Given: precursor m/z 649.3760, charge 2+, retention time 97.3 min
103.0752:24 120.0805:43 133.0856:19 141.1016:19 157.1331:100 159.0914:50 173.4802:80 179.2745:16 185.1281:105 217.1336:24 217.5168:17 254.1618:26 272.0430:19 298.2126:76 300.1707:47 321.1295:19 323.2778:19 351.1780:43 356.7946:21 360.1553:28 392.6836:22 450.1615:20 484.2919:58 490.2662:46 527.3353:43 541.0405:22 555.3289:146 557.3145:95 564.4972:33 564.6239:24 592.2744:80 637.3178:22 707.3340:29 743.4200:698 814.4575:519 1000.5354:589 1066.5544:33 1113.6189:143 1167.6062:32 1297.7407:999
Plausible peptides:
#1 ALLWAPRPFNL (confident, 99%)
Mods: none
Monoisotopic mass: 1296.7343 Da
Mass error: +2.4 ppm
Protein: Pre-mRNA-processing-splicing factor 8 (PRPF8, Q6P2Q9)
Taxon: Homo sapiens
Precursor neutral mass: 1296.737 Da
Residues whose order the peaks leave open: A1-L2, P6-R7, P8-L11
Assigned peaks: 1297.7407 parent, 743.4200 y_6, 1000.5354 y_8, 814.4575 y_7, 555.3289 b_5, 1113.6189 y_9, 185.1281 b_2, 157.1331 a_2, 557.3145 y_9²⁺, 298.2126 b_3, 484.2919 b_4, 159.0914 Imm-W, 300.1707 internal-LW, 490.2662 y_4, 527.3353 a_5, 120.0805 Imm-F, 254.1618 internal-PR

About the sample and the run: The sample was taken from Homo sapiens. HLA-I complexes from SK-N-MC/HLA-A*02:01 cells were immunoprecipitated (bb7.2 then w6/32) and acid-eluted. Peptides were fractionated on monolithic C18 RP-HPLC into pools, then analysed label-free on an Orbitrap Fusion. Experimental condition: run type: fraction series; strain: SK-N-MC expressing HLA-A*02:01; material: cells; health: Ewing sarcoma; treatment: untreated; extract: HLA class I peptides (bb7.2 immunoprecipitation); fraction: 5. Digestion protocol: none (no protease). The data come from Orbitrap Fusion.